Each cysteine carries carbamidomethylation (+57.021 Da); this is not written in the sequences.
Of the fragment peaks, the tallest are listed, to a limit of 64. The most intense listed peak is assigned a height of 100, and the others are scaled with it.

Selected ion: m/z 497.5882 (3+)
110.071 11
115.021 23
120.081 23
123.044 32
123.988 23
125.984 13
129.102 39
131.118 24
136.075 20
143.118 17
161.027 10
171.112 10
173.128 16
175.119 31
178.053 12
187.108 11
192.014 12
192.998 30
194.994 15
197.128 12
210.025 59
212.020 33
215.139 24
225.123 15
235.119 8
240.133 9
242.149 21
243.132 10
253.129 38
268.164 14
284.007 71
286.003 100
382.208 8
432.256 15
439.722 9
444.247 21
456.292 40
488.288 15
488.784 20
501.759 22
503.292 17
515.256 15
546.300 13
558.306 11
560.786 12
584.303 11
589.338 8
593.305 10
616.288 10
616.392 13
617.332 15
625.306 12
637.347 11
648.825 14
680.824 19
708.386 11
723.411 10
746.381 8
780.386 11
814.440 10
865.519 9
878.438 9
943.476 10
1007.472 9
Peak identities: 175.12 = y1 +R, 432.26 = y3 +KE, 503.29 = y4 +A, 382.21 = y6^2 +M[+15.9949]L, 878.44 = y7 +D, 439.72 = y7^2, 1007.47 = y8 +E, 560.79 = y9^2 +L, 625.31 = y10^2 +E, 242.15 = b2 +IQ, 746.38 = y6-NH3, 814.44 = y7-CH4SO, 943.48 = y8-CH4SO, 593.31 = y10-CH4SO^2, 680.82 = y11-NH3^2, 225.12 = b2-NH3
Ranking:
  IQELEDM[+15.9949]LAKER 0.99
Modifications: oxidation on M7
Molecular formula: C62H107N17O23S
Mass error: -1.3 ppm
Share of listed intensity explained: 18%
Source protein: Lamin-B1 (Lmnb1, P14733)
Protein's organism: Mus musculus
Precursor neutral mass: 1489.743 Da
Stretches of unproven order: I1-Q2, M7-L8, K10-E11

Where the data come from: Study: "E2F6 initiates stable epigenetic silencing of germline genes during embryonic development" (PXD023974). The sample was sourced from Mus musculus. The sample: strain: E14TG2a embryonic stem cells; material: nuclear extract; genotype: 3xHA-E2F6 expressing; treatment: anti-HA immunoprecipitation. MS instrument: Q Exactive Plus.